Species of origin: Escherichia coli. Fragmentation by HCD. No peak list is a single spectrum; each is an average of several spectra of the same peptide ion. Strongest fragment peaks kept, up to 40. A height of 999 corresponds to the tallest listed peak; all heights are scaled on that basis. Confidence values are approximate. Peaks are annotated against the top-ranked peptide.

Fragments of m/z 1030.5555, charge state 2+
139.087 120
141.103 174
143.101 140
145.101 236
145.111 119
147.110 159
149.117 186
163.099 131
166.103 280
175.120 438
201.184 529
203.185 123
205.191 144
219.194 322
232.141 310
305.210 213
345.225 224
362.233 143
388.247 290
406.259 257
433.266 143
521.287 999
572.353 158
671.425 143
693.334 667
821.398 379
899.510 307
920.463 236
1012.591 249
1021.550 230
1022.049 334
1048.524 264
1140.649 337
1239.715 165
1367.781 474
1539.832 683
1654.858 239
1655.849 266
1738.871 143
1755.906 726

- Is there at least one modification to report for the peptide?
  Yep: an iTRAQ 8-plex tag on the N-terminus.

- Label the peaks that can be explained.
  175.120  y1
232.141  y2
305.210  intact tag
345.225  y3
406.259  b1
521.287  b2
572.353  y5
671.425  y6
693.334  b4
821.398  b5
899.510  y8
920.463  b6
1012.591  y9
1021.550  parent-H2O++
1022.049  parent-NH3++
1048.524  b7
1140.649  y10
1239.715  y11
1367.781  y12
1539.832  y14
1654.858  y15
1655.849  y15 isotope

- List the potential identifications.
  [+304.2054]-TDGDQVQINNVNILGR
How sure: 99%

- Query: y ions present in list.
  y1, y2, y3, y5, y6, y8, y9, y10, y11, y12, y14 and y15.

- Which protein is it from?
  Putative acyl-CoA thioester hydrolase YbhC (ybhC, P46130), residues 235 to 250.

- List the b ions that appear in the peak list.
  b1, b2, b4, b5, b6 and b7.